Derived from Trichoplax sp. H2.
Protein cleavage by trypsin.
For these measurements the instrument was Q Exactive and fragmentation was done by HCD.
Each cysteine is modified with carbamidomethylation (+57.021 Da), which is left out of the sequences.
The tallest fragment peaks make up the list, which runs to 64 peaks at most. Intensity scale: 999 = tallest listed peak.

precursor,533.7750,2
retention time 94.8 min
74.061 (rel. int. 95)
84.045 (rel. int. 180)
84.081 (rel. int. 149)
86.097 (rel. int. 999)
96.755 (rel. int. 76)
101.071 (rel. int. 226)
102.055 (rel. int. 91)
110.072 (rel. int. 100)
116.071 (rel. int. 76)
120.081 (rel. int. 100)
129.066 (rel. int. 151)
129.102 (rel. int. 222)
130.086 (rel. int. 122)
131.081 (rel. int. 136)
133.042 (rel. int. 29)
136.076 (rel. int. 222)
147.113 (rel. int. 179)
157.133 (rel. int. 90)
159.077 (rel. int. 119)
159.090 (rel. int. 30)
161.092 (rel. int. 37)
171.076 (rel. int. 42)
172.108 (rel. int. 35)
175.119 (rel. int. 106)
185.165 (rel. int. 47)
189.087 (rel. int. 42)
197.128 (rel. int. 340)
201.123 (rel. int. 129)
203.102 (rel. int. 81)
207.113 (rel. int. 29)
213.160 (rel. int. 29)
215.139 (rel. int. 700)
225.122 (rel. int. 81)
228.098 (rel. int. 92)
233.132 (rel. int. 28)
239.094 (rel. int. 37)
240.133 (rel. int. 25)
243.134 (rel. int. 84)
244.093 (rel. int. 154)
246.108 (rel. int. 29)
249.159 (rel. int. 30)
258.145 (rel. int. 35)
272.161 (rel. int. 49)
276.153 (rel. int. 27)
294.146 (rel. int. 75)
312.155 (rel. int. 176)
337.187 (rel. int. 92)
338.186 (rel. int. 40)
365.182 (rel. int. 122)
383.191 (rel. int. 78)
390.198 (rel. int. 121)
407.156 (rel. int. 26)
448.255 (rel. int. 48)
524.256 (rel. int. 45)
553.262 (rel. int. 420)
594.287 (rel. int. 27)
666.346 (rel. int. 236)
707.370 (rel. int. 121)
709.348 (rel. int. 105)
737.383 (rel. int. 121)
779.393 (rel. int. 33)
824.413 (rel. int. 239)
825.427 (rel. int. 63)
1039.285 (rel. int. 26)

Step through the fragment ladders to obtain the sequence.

The neutral mass is 1065.535 Da for the 2+ precursor at m/z 533.7750.

y series read C-terminus first; origin at water plus a proton (19.018):
y1 147.113: +128.095 = K
y2 276.153: +129.040 = E
y3 390.198: +114.045 = N
y4 553.262: +163.064 = Y
y5 666.346: +113.084 = L/I
y6 737.383: +71.037 = A
y7 824.413: +87.030 = S
Mass difference, last y ion to MH+: 242.13 = possibly E + L/I, or K + N (order not shown)

Together the steps give [242.13]SALYNEK, with each open stretch written as its mass. L is written for L/I.

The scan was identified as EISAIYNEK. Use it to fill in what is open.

EI weighs 242.127, for the gap of 242.13.
Total: 1065.534 Da calculated, 1065.535 Da from the precursor.

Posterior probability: 0.99
Matched peaks:
147.113 → y1 +K
276.153 → y2 +E
390.198 → y3 +N
553.262 → y4 +Y
666.346 → y5 +I
737.383 → y6 +A
824.413 → y7 +S
243.134 → b2 +EI
129.102 → y1-H2O
130.086 → y1-NH3
258.145 → y2-H2O
225.122 → b2-H2O
312.155 → b3-H2O
383.191 → b4-H2O
102.055 → a1
215.139 → a2
131.081 → internal-SA-CO
159.077 → internal-SA
201.123 → internal-IS
244.093 → internal-NE
272.161 → internal-ISA
407.156 → internal-YNE
84.045 → imm. E-H2O
84.081 → imm. K-NH3
86.097 → imm. L/I
136.076 → imm. Y